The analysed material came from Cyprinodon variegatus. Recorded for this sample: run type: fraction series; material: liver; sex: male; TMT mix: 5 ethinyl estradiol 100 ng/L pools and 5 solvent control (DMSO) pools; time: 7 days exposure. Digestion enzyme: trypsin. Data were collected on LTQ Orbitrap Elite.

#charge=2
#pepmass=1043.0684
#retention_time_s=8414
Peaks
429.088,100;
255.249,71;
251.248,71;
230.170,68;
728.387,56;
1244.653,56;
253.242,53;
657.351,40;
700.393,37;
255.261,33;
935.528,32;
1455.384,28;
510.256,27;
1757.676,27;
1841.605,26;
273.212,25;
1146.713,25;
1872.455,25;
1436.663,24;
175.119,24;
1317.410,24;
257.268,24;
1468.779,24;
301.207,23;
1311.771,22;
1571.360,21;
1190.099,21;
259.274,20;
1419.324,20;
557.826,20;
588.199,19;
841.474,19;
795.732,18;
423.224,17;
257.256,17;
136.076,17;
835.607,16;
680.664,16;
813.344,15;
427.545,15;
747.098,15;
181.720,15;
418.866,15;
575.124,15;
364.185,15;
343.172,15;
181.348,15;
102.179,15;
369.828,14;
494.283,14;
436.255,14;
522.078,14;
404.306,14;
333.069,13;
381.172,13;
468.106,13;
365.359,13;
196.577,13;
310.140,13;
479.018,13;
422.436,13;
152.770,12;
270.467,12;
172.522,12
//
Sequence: (+229.16)-AANNGALPPDLSYIVNAR (good, 90%)
Modified residues: a TMT 6/10/11-plex tag on the N-terminus
Formula: C89[13C]4H150N25[15N]O28
Calculated mass: 2084.1217 Da
Precursor mass error: +0.2 ppm
Explained intensity: 32%
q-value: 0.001
From protein: Cytochrome c1, heme protein, mitochondrial (A0A3Q2GAD7)
Taxon: Cyprinodon variegatus
Neutral mass: 2084.122 Da
Peak identities:
136.076: Y immonium
175.119: y1
230.170: tag ion
273.212: a1
301.207: b1
310.140: internal PPD
343.172: y3-NH3
364.185: internal LSY
423.224: internal LPPD
510.256: internal PPDLS
657.351: b5
700.393: a6
728.387: b6
841.474: b7
935.528: y8
1244.653: y11
1468.779: y14-NH3